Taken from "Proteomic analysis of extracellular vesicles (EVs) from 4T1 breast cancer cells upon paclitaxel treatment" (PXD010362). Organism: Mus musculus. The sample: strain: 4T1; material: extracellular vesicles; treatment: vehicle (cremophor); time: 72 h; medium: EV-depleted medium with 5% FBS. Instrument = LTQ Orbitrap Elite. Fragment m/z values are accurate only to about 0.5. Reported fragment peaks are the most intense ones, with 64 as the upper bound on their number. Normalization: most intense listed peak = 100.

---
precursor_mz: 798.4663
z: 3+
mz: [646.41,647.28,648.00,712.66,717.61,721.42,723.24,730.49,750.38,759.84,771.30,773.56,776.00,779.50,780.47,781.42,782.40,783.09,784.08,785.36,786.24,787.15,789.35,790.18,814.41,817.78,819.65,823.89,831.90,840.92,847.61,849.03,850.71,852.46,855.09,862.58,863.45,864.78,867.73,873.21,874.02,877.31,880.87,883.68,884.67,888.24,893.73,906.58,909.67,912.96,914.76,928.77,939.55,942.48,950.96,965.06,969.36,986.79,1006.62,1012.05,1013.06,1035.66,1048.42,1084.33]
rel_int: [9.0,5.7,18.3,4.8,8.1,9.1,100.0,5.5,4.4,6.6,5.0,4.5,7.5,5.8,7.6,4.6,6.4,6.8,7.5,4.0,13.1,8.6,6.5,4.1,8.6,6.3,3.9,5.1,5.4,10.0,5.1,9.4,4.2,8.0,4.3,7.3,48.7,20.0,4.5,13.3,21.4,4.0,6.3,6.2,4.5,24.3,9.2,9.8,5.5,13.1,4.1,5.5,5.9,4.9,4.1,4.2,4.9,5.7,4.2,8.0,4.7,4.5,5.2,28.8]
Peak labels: -
Assignment: no reliable match